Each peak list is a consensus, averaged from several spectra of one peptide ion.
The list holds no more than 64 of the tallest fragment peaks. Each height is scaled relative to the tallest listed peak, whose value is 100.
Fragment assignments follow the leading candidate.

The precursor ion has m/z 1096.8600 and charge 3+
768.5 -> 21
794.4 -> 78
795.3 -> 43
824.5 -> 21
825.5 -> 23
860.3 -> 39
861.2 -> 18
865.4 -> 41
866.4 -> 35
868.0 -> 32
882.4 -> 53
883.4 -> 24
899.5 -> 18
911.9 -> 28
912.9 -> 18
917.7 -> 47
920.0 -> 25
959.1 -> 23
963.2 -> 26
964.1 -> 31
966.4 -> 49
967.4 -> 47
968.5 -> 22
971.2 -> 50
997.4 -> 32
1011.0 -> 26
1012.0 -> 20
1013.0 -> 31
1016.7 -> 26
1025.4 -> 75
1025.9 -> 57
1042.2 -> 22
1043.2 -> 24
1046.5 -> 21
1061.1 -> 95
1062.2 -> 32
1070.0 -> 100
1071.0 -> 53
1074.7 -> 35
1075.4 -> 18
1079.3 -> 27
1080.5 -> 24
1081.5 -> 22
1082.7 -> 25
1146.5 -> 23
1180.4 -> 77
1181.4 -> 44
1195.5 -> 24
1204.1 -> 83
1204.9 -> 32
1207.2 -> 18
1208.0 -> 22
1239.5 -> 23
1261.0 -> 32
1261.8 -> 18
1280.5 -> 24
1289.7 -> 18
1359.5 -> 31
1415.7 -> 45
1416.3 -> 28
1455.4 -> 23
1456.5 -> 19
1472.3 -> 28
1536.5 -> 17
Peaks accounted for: b22(2+) = 1204.1, b15(2+) = 794.4, b19(2+) = 1025.4, y9 = 882.4, b17(2+) or y26(3+) = 917.7, b27(2+) = 1415.7, y24(3+) = 860.3, b24(2+) = 1261.0, y10 = 997.4, b16(2+) = 868.0, y19(2+) = 1013.0, b26(2+) = 1359.5, b28(2+) = 1472.3, y17(2+) = 920.0, y9 13C = 883.4, y8 = 825.5, b18-H2O(2+) = 959.1, y12 = 1239.5, b21(2+) or b11-NH3 = 1146.5, y7 = 768.5, y24(2+) = 1289.7, b29(2+) = 1536.5
Sequences that fit:
#1 Q[Gln->pyro-Glu]ALENGDEEHGTSVHFVTDELDGGPVILQAK (99%)
PTMs: cyclisation to pyroglutamate on Q1
Elemental formula: C142H218N38O52
Protein: Phosphoribosylglycinamide formyltransferase (purN, P08179)
Protein positions: 123-153
Stretches of unproven order: Q1-D7, E8-T12, S13-V14, V17-D19, E20-L21, P25-V26, A30-K31

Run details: In terms of species, the sample is from Escherichia coli. MS/MS fragmentation: CID. Fragment tolerance: 0.5 m/z.